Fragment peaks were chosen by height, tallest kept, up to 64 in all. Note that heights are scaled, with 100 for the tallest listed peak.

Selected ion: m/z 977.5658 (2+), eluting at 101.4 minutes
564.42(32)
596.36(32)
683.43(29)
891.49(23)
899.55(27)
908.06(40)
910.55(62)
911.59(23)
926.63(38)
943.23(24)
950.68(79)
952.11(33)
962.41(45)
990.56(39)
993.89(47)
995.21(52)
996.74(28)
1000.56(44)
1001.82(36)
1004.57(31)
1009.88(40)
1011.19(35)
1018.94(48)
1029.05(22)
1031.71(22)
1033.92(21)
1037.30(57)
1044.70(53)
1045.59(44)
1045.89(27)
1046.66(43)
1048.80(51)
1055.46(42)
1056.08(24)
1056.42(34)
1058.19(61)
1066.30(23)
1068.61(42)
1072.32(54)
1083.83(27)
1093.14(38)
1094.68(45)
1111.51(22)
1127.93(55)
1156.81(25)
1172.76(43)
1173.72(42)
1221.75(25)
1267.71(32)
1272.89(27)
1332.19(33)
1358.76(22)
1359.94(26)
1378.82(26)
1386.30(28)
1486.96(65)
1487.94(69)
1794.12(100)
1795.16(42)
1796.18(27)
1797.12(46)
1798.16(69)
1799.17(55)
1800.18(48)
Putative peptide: [TMTpro]-YGASVQGSVLSLSLLR
Estimated confidence: 90%
Mods: a TMTpro tag on the N-terminus
Mass error: -2.5 ppm
Matched intensity: 17%
From protein: Alpha-mannosidase 2C1 (MAN2C1, I0FGW0)
Residues: 873-888
Neutral mass: 1953.117 Da
Order taken from the database: G2-A3, G7-R16
Annotation:
596.36,b3
683.43,b4
910.55,b6
911.59,b6 13C
1044.70,y10
1045.59,y10 13C
1172.76,y11
1358.76,y13
1486.96,y15
1487.94,y15 13C

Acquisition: The sample was obtained from Macaca mulatta. The sample: run type: fraction series; material: seminal fluid; mixed conditions: pre-THC, moderate THC, heavy THC and post-discontinuation samples plus pooled reference. Proteins were digested with trypsin. Spectra from Orbitrap Fusion. The fragment scans are low resolution (about ±0.5 m/z).